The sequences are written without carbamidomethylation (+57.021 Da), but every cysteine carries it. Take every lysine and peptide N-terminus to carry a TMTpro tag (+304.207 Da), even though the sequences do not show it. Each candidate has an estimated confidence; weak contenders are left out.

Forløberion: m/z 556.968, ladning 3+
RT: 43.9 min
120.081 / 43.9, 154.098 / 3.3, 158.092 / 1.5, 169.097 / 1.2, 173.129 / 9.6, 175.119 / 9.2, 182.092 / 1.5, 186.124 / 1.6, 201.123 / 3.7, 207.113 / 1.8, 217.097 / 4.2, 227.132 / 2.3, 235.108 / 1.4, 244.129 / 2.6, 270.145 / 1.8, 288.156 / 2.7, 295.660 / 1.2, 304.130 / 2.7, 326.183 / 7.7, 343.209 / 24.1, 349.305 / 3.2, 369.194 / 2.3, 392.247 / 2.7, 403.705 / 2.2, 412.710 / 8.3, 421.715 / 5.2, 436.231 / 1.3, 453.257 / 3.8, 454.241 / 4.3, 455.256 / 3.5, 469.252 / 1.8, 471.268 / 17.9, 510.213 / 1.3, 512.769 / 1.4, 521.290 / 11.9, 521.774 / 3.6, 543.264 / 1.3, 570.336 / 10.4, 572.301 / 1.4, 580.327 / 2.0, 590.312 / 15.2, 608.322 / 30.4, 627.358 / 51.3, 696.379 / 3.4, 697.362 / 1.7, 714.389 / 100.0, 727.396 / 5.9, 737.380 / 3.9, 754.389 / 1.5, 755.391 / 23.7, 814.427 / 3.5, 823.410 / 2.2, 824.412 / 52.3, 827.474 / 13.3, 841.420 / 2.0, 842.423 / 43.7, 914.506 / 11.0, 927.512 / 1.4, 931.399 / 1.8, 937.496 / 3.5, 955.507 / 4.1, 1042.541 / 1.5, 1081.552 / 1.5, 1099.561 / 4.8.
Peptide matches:
* SESFSISGVQPAR (99%)
Modifications: only the fixed ones
Bonds covered: 11 of 12
Neutral mass: 1667.882 Da
Order not fixed by the main ion series: P11-A12
Annotated peaks: y1 (175.119) | y3 (343.209) | y4 (471.268) | y5 (570.336) | y6 (627.358) | y7 (714.389) | y8 (827.474) | y9 (914.506) | b1 (392.247) | b2 (521.290) | b3 (608.322) | b4 (755.391) | b5 (842.423) | b6 (955.507) | b7 (1042.541) | b8 (1099.561) | y1-NH3 (158.092) | y3-NH3 (326.183) | y4-H2O (453.257) | y4-NH3 (454.241) | y7-H2O (696.379) | y7-NH3 (697.362) | b3-H2O (590.312) | b4-H2O (737.380) | b5-H2O (824.412) | b6-H2O (937.496) | b8-H2O (1081.552) | a3 (580.327) | a4 (727.396) | a5 (814.427) | a6 (927.512) | internal-PA (169.097) | internal-SI-CO (173.129) | internal-SI (201.123) | internal-SF-CO (207.113) | internal-SF-H2O (217.097) | internal-SF (235.108) | internal-SGV (244.129) | internal-SIS-H2O (270.145) | internal-SIS (288.156) | imm(F) (120.081)

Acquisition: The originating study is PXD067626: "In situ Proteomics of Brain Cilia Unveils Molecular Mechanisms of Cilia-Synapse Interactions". The sample was taken from Mus musculus. Conditions of this sample: extract: streptavidin-enriched biotinylated proteins; fraction: fraction 6. Peptides were generated by digestion with trypsin. For these spectra the fragmentation method was HCD.